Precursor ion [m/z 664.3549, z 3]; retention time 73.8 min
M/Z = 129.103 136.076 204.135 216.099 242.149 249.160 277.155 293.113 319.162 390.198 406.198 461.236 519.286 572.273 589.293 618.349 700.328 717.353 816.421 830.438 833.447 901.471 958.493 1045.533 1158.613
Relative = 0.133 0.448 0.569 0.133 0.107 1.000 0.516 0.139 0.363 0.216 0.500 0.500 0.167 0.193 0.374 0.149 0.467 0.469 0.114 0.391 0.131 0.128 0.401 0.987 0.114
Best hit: LYELVNTLSGALQQAADGK
Confidence in the match: near certain
Mods: none
Precursor mass error: +2.9 ppm
Bonds covered: 15 of 18
Protein: Leucine--tRNA ligase (leuS, Q57B80)
Residues: 736-754
Organism: Brucella abortus
Stretches of unproven order: L1-Y2, N6-T7, G18-K19
Fragment ions: y2 at 204.135, y3 at 319.162, y4 at 390.198, y5 at 461.236, y6 at 589.293, y7 at 717.353, y8 at 830.438, y9 at 901.471, y10 at 958.493, y11 at 1045.533, y12 at 1158.613, b2 at 277.155, b3 at 406.198, b4 at 519.286, b5 at 618.349, b7 at 833.447, y1-H2O at 129.103, y6-NH3 at 572.273, y7-NH3 at 700.328, b7-NH3 at 816.421, a2 at 249.160, NT internal at 216.099, LQ internal at 242.149, YE internal at 293.113, Y immonium at 136.076

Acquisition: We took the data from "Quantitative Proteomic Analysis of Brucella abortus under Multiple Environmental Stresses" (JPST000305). Derived from Brucella abortus. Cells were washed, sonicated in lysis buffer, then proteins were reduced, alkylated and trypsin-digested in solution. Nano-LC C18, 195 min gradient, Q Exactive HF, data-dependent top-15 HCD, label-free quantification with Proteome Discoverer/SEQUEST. Digestion: trypsin.